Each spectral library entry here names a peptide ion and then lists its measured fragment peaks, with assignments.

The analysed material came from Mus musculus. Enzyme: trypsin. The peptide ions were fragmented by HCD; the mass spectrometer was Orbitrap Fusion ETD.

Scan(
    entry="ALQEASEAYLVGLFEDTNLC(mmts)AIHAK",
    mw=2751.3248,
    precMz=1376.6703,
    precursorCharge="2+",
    mass_to_charge=[173.570, 173.589, 175.119, 209.102, 218.152, 242.151, 258.109, 270.108, 313.187, 329.146, 355.210, 442.231, 468.297, 513.267, 600.295, 688.327, 711.321, 729.343, 747.364, 782.366, 800.381, 915.460, 945.433, 946.441, 963.443, 1016.505, 1058.507, 1076.530, 1131.521, 1132.551, 1260.572, 1360.632, 1407.645, 1520.727, 1577.751, 1676.811, 1677.818, 1789.918, 1952.945, 1953.990],
    h=[877, 483, 116, 105, 129, 124, 217, 125, 197, 256, 353, 278, 113, 203, 106, 275, 153, 200, 114, 180, 478, 150, 119, 148, 407, 256, 138, 206, 194, 136, 241, 123, 411, 152, 999, 287, 343, 251, 163, 218],
    assignment=["", "", "", "internal HA", "y(2)", "internal LQ", "internal QE", "", "b(3)", "internal QEA", "y(3)", "b(4)", "y(4)", "b(5)", "b(6)", "y(6)", "", "b(7)", "", "b(8)-H2O", "b(8)", "y(8)", "b(9)-H2O", "", "b(9)", "y(9)", "b(10)-H2O", "b(10)", "y(10)", "", "y(11)", "", "y(12)", "y(13)", "y(14)", "y(15)", "y(15) isotope", "y(16)", "y(17)", ""]
)
P(correct): 99%

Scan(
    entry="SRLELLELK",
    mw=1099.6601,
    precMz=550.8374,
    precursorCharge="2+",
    mass_to_charge=[120.080, 129.101, 130.085, 131.081, 136.075, 147.112, 173.566, 173.585, 175.119, 185.164, 213.160, 215.139, 242.186, 243.133, 260.196, 272.136, 371.228, 486.267, 502.317, 542.330, 571.356, 582.328, 599.352, 648.329, 684.441, 685.455, 712.437, 719.888, 720.389, 761.418, 813.483, 824.453, 841.479, 843.496, 898.480, 899.462, 926.568, 954.561, 972.581, 1097.560],
    h=[59, 215, 155, 27, 32, 254, 66, 152, 46, 80, 42, 52, 52, 63, 239, 30, 74, 88, 25, 67, 82, 36, 375, 59, 145, 45, 343, 37, 57, 63, 290, 68, 999, 31, 74, 29, 130, 133, 34, 29],
    assignment=["", "y(1)-H2O", "y(1)-NH3", "", "", "y(1)", "", "", "", "", "", "internal LE-CO", "y(2)-H2O", "internal LE", "y(2)", "", "y(3)-H2O", "b(4)", "y(4)", "prec-NH3 2+", "a(5)", "b(5)-NH3", "b(5)", "", "a(6)", "", "b(6)", "", "", "", "a(7)", "b(7)-NH3", "b(7)", "", "", "", "a(8)", "b(8)", "", ""]
)
P(correct): 85%

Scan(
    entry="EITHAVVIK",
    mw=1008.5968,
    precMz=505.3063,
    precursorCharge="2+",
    mass_to_charge=[120.080, 129.101, 130.085, 136.075, 147.112, 175.118, 187.143, 197.127, 204.133, 215.138, 233.164, 239.113, 249.123, 260.196, 289.161, 310.150, 319.161, 384.242, 409.219, 463.229, 487.254, 488.218, 496.300, 503.292, 508.286, 529.369, 534.266, 552.277, 632.335, 633.334, 651.344, 666.427, 732.402, 733.387, 748.359, 750.408, 767.462, 768.477, 844.409, 862.427],
    h=[869, 706, 548, 226, 825, 474, 236, 239, 462, 854, 144, 181, 323, 267, 220, 142, 176, 216, 244, 182, 180, 185, 242, 179, 179, 261, 310, 295, 159, 438, 359, 169, 316, 999, 244, 265, 534, 207, 174, 184],
    assignment=["", "y(1)-H2O", "y(1)-NH3", "", "y(1)", "", "", "", "", "a(2)", "", "internal TH", "", "y(2)", "", "internal THA", "", "y(7) 2+", "internal THAV", "b(4)-H2O", "", "", "prec-H2O 2+", "", "", "y(5)", "b(5)-H2O", "b(5)", "", "b(6)-H2O", "b(6)", "y(6)", "b(7)-H2O", "", "", "b(7)", "", "", "", ""]
)
P(correct): 99%